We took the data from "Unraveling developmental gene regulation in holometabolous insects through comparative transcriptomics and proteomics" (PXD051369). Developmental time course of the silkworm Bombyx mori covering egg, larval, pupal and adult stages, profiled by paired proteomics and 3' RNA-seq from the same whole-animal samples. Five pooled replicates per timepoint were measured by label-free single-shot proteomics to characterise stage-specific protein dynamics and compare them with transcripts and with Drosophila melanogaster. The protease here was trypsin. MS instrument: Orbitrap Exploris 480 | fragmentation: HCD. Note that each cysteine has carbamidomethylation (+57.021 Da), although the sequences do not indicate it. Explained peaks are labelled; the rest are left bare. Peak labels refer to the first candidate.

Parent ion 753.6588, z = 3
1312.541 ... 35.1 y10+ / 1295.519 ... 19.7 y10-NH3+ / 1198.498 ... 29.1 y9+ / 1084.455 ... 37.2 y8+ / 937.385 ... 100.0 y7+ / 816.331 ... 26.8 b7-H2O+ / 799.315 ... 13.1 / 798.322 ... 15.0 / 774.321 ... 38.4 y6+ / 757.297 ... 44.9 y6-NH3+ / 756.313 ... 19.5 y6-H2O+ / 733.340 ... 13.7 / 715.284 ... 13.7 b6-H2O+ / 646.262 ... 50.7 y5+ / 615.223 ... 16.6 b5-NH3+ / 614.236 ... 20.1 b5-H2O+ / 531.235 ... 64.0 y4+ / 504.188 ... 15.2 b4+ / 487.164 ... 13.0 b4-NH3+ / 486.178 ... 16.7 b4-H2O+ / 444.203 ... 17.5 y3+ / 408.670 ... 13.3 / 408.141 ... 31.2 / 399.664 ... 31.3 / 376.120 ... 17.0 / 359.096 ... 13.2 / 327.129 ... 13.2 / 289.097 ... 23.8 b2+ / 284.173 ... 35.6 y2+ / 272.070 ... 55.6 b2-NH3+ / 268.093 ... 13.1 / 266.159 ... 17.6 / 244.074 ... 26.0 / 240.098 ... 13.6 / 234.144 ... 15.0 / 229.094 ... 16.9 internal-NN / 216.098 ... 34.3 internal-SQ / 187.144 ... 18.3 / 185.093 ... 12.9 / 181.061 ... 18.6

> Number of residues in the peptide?
It contains 18 residues.

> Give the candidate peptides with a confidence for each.
QCSQQTTLNNFYQDSCHK, secure, 99%

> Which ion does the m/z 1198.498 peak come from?
For m/z 1198.498, the assignment is y9+: the last 9 residues (NFYQDSCHK), charge 1+.

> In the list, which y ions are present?
y2, y3, y4, y5, y6, y7, y8, y9 and y10.